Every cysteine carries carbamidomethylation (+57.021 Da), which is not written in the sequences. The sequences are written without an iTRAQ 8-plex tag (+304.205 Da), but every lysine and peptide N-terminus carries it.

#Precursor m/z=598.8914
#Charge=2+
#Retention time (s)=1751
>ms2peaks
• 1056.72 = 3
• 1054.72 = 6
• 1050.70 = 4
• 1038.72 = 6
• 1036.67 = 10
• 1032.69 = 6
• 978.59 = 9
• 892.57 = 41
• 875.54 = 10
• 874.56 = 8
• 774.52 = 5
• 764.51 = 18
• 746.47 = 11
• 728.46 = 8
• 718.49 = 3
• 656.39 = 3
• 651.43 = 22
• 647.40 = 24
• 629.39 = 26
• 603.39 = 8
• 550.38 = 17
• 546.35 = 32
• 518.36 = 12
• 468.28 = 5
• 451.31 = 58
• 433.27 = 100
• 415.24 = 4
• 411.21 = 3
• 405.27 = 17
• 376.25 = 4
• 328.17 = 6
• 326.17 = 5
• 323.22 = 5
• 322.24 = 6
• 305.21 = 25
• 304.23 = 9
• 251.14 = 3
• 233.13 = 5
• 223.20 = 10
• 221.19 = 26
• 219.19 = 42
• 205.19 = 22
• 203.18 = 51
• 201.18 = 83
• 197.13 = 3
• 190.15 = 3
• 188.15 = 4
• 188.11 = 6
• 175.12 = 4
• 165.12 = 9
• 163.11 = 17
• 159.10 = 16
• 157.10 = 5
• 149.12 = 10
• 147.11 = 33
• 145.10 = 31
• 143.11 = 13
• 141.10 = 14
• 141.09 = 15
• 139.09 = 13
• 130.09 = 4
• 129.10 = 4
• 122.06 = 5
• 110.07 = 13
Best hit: QLLHILR
How sure: 75%
Alternatives: none
Observed mass: 1195.768 Da
Peak identities:
110.07 immonium H
175.12 y1
305.21 intact tag
405.27 a1
433.27 b1
518.36 a2
546.35 b2
651.43 y5
764.51 y6

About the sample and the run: In terms of species, the sample is from Capra hircus. Sample conditions: strain: Anhui white goat; material: ovary; itraq mix: prepubertal and pubertal ovaries. The protease used was trypsin. The spectra were recorded on Q Exactive HF.